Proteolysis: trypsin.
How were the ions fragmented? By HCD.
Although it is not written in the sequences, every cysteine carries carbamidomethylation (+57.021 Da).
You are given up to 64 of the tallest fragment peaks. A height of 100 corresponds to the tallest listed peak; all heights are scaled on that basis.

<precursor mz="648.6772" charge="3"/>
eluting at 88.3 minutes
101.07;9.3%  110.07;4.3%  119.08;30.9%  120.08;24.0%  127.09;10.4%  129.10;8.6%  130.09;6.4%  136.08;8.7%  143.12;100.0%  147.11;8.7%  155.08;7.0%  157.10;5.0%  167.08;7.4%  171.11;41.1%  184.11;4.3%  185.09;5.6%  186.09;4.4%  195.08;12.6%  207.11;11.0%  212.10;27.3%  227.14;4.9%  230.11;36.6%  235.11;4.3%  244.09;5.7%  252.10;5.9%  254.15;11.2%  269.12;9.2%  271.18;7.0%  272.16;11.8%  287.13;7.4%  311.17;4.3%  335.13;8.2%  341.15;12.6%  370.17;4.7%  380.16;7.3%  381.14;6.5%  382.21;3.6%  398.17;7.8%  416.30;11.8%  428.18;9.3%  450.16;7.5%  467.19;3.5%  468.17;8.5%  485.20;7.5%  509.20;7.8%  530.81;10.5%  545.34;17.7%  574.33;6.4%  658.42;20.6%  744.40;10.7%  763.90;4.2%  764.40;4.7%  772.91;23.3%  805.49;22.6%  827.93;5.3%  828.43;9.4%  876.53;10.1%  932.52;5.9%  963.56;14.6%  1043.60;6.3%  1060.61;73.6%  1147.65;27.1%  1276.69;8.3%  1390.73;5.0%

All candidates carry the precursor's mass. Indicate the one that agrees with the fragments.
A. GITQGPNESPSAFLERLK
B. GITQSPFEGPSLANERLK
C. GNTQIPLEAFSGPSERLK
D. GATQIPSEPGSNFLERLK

Answer: A

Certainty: 0.99
Peak identities: Imm-Q = 101.07, Imm-F = 120.08, int GP-CO = 127.09, y1-H2O = 129.10, y1-NH3 = 130.09, a2 = 143.12, y1 = 147.11, int GP = 155.08, int SP-CO = 157.10, int SP-H2O = 167.08, b2 = 171.11, int PN-CO = 184.11, int SP = 185.09, int QG = 186.09, int PN = 212.10, int TQ = 230.11, int NE = 244.09, b3-H2O = 254.15, int GPN = 269.12, b3 = 272.16, int TQG = 287.13, int PNE = 341.15, b4-H2O = 382.21, int GPNE = 398.17, y3 = 416.30, int PNES = 428.18, y9++ = 530.81, y4 = 545.34, y10++ = 574.33, y5 = 658.42, y13++ = 744.40, y14-H2O++ = 763.90, y14-NH3++ = 764.40, y14++ = 772.91, y6 = 805.49, y15-H2O++ = 827.93, y15-NH3++ = 828.43, y7 = 876.53, y8 = 963.56, y9-NH3 = 1043.60, y9 = 1060.61, y10 = 1147.65, y11 = 1276.69, y12 = 1390.73